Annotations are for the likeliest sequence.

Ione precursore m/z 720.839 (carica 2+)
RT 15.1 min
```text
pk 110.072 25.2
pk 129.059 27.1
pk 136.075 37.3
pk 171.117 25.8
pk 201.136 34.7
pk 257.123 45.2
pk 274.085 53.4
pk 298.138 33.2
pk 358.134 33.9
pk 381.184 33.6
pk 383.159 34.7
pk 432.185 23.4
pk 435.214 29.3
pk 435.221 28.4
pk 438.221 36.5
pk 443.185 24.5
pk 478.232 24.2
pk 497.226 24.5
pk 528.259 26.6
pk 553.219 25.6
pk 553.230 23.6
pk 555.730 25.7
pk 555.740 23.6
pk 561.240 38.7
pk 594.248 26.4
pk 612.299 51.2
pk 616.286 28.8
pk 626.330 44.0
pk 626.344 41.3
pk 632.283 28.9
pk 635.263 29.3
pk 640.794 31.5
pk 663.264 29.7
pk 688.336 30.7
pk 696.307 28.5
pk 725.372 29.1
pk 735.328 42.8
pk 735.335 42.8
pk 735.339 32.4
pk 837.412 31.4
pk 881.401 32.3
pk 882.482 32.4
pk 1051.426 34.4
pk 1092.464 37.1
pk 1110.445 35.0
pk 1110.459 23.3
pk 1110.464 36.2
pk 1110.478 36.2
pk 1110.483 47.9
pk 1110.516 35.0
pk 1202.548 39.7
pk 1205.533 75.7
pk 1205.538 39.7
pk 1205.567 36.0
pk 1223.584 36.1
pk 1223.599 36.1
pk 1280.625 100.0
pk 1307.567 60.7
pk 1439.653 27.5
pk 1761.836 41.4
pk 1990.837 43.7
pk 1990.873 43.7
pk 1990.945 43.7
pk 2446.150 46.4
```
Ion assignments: 688.34 is y7; 553.23 is b6; 881.40 is b9; 1110.46 is b11; 1223.58 is b12; 1280.63 is b13; 735.33 is b8-H2O; 1092.46 is b11-H2O; 1205.54 is b12-H2O
Putative peptide: GPGPEDTVQDNLGAA (probable, 90%)
Molecular formula: C59H93N17O25 | Calculated mass: 1439.6529 Da | Matched intensity: 16% | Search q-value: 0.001 | From protein: Lymphocyte-specific protein 1 (LSP1, P33241) | Taxon: Homo sapiens | Observed mass: 1439.663 Da | Order not fixed by the main ion series: G1-D6, T7-V8, D10-N11

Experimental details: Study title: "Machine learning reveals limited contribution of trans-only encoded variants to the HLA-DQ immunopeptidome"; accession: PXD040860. Sample source (organism): Homo sapiens. The sample: run type: fraction series; strain: IHW09060; material: HLA-homozygous B lymphoblastoid cells; medium: RPMI with 15% fetal bovine serum and sodium pyruvate; extract: HLA-DQ-bound peptides (SPVL3 antibody affinity eluate); fraction: RP-HPLC fraction 18. No protease digestion was performed before the peptides were measured. Instrument of acquisition: TripleTOF 5600.